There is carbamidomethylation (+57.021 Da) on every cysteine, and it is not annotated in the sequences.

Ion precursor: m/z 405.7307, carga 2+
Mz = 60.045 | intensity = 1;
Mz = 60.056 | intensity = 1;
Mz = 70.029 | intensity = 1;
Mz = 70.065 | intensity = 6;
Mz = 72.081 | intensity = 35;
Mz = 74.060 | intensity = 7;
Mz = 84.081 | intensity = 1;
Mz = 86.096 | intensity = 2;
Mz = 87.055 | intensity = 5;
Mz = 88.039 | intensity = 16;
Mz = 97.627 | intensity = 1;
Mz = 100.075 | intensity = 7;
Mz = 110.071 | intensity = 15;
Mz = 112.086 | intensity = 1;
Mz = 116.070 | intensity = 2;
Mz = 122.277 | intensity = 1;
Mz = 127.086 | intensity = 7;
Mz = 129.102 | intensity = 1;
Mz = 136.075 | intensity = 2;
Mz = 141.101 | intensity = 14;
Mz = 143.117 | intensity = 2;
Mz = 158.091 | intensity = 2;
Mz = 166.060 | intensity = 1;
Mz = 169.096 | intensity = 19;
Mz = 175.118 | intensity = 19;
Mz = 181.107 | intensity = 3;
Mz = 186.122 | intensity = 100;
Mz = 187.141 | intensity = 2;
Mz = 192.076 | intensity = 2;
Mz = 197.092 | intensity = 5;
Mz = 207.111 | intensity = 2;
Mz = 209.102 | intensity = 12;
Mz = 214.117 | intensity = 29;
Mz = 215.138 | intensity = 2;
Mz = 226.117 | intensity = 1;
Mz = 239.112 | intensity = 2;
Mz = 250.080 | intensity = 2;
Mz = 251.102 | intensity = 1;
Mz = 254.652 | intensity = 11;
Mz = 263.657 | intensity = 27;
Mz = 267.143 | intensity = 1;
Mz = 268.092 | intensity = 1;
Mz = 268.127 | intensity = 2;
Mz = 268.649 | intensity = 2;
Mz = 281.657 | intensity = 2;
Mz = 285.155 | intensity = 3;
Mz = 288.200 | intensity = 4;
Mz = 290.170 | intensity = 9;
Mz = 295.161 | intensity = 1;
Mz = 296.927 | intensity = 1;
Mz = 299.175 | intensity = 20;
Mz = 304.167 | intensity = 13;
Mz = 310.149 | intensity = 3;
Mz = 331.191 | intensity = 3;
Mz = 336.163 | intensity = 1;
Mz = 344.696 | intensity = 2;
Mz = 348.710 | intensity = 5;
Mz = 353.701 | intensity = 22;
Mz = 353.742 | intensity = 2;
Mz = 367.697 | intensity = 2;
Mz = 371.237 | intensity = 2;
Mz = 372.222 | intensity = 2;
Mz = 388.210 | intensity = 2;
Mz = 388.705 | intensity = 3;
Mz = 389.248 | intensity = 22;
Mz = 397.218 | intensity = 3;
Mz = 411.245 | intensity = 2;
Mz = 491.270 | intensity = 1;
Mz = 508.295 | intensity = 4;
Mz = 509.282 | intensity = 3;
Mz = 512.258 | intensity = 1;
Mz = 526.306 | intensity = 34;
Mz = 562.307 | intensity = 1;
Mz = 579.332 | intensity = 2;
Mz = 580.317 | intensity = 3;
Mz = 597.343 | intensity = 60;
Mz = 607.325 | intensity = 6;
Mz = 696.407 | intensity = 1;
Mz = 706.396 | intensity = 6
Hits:
#1 NVAHTLR - 99%
Monoisotopic mass: 809.4508 Da | Bonds covered: 6 of 6 | Measured neutral mass: 809.447 Da | Peptide ends: one end was not made by the enzyme | Order not shown by the fragments: none
Fragment matches: 72.081 -> V immonium, 74.060 -> T immonium, 86.096 -> L/I immonium, 87.055 -> a1+, 110.071 -> H immonium, 112.086 -> R-NH3 immonium, 158.091 -> y1-NH3+, 175.118 -> y1+, 181.107 -> int(AH-CO), 186.122 -> a2+, 197.092 -> b2-NH3+, 209.102 -> int(AH), 214.117 -> b2+, 215.138 -> int(TL), 239.112 -> int(HT), 254.652 -> y4-H2O++, 263.657 -> y4++, 267.143 -> b3-H2O+, 268.127 -> b3-NH3+, 285.155 -> b3+, 288.200 -> y2+, 290.170 -> y5-H2O++, 299.175 -> y5++, 310.149 -> int(AHT), 348.710 -> y6++, 371.237 -> y3-H2O+, 372.222 -> y3-NH3+, 389.248 -> y3+, 397.218 -> parent-NH3++, 508.295 -> y4-H2O+, 509.282 -> y4-NH3+, 526.306 -> y4+, 579.332 -> y5-H2O+, 580.317 -> y5-NH3+, 597.343 -> y5+, 696.407 -> y6+

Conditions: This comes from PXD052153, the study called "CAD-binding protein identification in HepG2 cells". Species sampled: Homo sapiens. The sample: strain: HepG2; material: cell lysate; genotype: stable expression of FLAG-tagged CAD; treatment: pull-down with bait FLAG-CAD; extract: anti-FLAG M2 affinity purification, on-bead tryptic digest. Digestion protease: trypsin. The instrument in this experiment was Q Exactive; ions were fragmented by HCD.